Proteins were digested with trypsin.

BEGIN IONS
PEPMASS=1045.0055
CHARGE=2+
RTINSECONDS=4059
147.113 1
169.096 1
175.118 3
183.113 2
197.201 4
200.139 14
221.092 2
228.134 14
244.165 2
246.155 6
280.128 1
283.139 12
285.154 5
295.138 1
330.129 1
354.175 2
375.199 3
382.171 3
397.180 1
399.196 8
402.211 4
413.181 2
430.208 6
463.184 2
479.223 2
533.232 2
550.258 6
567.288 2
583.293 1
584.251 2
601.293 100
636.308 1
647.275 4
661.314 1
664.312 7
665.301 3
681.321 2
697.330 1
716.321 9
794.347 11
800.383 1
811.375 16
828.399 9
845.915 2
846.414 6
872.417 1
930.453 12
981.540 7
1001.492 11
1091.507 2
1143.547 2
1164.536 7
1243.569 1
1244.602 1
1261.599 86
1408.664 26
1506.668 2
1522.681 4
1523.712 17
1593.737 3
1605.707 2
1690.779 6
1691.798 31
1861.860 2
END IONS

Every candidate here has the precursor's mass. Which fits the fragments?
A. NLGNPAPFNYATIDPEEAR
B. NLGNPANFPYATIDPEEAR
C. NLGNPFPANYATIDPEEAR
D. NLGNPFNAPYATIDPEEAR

Option: B; peptide: NLGNPANFPYATIDPEEAR.

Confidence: confident
Fragment assignments: 169.10 int(PA); 175.12 y1; 200.14 a2; 228.13 b2; 246.16 y2; 283.14 int(NPA); 285.15 b3; 330.13 int(EEA); 375.20 y3; 382.17 b4-NH3; 397.18 int(NPAN); 399.20 b4; 430.21 int(PANF); 479.22 b5-NH3; 550.26 b6-NH3; 567.29 b6; 583.29 y5-H2O; 601.29 y5; 661.31 int(PYATID); 664.31 b7-NH3; 681.32 b7; 716.32 y6; 811.38 b8-NH3; 828.40 b8; 845.92 y15++; 930.45 y8; 1001.49 y9; 1164.54 y10; 1243.57 b12-NH3; 1261.60 y11; 1408.66 y12; 1593.74 y14; 1690.78 y15; 1861.86 y17